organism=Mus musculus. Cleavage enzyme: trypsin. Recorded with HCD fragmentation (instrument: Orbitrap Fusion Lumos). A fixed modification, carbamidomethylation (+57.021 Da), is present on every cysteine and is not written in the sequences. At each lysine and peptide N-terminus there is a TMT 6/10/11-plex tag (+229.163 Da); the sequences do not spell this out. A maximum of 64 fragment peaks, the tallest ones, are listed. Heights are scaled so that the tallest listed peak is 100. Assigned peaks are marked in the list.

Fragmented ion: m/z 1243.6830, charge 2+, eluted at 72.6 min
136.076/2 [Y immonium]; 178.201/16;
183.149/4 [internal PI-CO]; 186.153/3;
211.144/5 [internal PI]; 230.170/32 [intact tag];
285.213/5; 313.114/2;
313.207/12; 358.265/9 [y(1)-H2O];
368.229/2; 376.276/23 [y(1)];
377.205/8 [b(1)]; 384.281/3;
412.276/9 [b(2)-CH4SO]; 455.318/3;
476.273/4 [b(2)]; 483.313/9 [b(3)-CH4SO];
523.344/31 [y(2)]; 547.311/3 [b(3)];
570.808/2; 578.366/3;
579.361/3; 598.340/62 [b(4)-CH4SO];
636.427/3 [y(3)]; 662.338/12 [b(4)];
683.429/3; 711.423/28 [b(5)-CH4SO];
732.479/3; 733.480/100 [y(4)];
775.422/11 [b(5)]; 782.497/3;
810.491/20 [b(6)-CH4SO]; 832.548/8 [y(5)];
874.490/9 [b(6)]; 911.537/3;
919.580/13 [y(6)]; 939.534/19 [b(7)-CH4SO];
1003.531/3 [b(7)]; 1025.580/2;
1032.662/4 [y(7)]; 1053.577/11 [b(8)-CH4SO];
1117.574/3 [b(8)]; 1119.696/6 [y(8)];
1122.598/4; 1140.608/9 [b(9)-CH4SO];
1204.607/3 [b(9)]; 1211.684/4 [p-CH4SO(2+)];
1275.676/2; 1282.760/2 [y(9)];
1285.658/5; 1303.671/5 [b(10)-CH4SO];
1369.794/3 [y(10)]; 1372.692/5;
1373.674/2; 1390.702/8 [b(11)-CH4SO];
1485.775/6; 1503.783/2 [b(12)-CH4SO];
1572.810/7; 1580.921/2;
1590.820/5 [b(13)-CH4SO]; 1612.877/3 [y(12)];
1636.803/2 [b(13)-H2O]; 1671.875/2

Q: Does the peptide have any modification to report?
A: Yes, report oxidation on M1.

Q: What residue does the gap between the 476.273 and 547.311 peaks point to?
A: The gap comes to 71.038. The residue that fits is alanine (A), residue mass 71.037.

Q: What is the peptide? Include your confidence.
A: M(ox)VADLVENSYSISVPIFK (99%)

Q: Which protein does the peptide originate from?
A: Vigilin (Hdlbp, Q8VDJ3), residues 573 to 590.

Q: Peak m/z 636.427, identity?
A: Peak m/z 636.427 -> y(3): the last 3 residues (IFK), charge 1+.

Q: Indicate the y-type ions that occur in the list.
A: y1, y2, y3, y4, y5, y6, y7, y8, y9, y10 and y12.